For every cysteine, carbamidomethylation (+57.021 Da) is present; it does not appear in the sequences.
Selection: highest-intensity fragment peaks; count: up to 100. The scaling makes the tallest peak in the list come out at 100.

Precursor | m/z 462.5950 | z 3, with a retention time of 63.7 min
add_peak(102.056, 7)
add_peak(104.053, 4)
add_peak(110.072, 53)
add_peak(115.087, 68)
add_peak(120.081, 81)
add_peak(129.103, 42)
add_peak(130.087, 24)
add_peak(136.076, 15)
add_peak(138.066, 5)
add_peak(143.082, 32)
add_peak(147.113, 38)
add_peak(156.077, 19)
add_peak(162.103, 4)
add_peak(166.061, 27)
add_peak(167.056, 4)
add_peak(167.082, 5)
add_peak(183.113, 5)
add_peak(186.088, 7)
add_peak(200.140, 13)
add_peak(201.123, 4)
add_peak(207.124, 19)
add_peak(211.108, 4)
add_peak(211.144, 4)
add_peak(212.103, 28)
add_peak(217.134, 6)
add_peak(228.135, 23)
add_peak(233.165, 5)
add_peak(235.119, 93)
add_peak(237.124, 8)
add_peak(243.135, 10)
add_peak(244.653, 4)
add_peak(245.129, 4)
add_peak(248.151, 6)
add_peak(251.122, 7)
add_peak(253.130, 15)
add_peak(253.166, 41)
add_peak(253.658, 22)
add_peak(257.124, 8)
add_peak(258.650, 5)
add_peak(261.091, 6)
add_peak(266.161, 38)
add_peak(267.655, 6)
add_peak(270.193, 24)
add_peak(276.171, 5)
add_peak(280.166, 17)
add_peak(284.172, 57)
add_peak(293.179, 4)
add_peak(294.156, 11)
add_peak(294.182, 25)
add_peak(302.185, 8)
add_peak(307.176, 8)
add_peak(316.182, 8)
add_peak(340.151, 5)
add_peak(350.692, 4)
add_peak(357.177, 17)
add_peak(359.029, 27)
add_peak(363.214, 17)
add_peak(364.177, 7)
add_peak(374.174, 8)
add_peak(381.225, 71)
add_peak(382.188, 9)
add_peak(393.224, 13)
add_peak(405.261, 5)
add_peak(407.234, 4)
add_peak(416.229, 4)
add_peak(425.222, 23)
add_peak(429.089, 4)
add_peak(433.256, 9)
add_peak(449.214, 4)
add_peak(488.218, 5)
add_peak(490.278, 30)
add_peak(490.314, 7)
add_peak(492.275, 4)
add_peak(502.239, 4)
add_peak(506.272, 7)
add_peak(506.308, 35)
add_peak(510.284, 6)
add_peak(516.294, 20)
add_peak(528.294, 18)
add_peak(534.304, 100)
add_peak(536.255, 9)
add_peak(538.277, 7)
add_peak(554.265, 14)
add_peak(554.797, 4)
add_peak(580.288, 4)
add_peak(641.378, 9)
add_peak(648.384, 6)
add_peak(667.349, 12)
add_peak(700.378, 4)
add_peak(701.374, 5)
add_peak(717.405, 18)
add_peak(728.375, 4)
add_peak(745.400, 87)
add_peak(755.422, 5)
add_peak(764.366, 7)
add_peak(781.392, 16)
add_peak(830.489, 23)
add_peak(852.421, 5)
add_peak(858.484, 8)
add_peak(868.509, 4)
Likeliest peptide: LRYTPNIFPHK
Probability correct: 99%
Modifications: none; Mass error: +1.2 ppm; Intensity explained: 63%; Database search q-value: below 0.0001; Protein's organism: Mus musculus; Neutral mass: 1384.763 Da
What each peak is:
- 147.113: y1
- 284.172: y2
- 381.225: y3
- 528.294: y4
- 641.378: y5
- 755.422: y6
- 270.193: b2
- 433.256: b3
- 217.134: b3^2+
- 534.304: b4
- 267.655: b4^2+
- 316.182: b5^2+
- 745.400: b6
- 858.484: b7
- 129.103: y1-H2O
- 130.087: y1-NH3
- 266.161: y2-H2O
- 363.214: y3-H2O
- 510.284: y4-H2O
- 253.166: b2-NH3
- 416.229: b3-NH3
- 516.294: b4-H2O
- 258.650: b4-H2O^2+
- 307.176: b5-H2O^2+
- 728.375: b6-NH3
- 405.261: a3
- 506.308: a4
- 717.405: a6
- 830.489: a7
- 200.140: NI-CO internal
- 207.124: PH-CO internal
- 212.103: PN internal
- 228.135: NI internal
- 235.119: PH internal
- 245.129: FP internal
- 382.188: FPH internal
- 110.072: immonium H
- 120.081: immonium F
- 136.076: immonium Y

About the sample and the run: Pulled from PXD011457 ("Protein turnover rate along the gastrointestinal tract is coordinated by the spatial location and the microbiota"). Source species: Mus musculus. Recorded for this sample: fraction: SAX fraction pH 11. Protease: trypsin. The fragments were produced by HCD.